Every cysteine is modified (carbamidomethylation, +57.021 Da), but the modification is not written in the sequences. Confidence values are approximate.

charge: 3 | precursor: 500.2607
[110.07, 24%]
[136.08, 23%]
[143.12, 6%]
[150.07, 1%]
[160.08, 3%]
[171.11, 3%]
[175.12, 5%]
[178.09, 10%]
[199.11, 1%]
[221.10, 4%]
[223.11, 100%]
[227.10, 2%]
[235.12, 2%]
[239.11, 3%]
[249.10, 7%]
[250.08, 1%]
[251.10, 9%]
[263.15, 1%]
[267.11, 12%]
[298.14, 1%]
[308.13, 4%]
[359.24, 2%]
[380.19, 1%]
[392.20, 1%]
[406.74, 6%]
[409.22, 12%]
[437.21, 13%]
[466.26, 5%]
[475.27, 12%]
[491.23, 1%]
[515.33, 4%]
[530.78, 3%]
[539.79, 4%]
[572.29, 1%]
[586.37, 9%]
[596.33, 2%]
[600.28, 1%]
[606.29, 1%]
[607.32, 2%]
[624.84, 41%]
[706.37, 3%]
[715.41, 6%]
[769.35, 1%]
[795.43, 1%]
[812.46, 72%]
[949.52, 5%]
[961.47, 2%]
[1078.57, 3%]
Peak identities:
223.11 a2
812.46 y8
624.84 y12++
110.07 Imm-H
136.08 Imm-Y
437.21 internal-GIEH
475.27 y9++
267.11 internal-EH
251.10 b2
586.37 y6
249.10 internal-EH-H2O
143.12 internal-GI-CO
406.74 y8++
715.41 y7
949.52 y9
175.12 y1
466.26 y9-H2O++
515.33 y5
308.13 b3
539.79 y10++
171.11 internal-GI
530.78 y10-H2O++
239.11 internal-EH-CO
706.37 y13++
1078.57 y10
359.24 y3
596.33 y11++
227.10 internal-PE
235.12 internal-HP
380.19 internal-IEH
298.14 internal-PEA
606.29 b12++
199.11 internal-PE-CO
795.43 y8-NH3
Rank 1: SYGIEHPEAGVALR [99%]
Mods: none
Elemental formula: C66H103N19O21
Calculated mass: 1497.7576 Da
Mass error: +1.8 ppm
Share of listed intensity explained: 90%
Cleavages seen: 12 of 13
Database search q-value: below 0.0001
Protein match: Thioredoxin peroxidase (GPY51_09470, A0A6L9JIT7)
Position in protein: 113-126
Order not fixed by the main ion series: G10-V11

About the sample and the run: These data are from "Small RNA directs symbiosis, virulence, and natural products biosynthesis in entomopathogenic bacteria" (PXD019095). The sample under study is from Photorhabdus laumondii. Protein digestion was performed with trypsin. MS used: Q Exactive.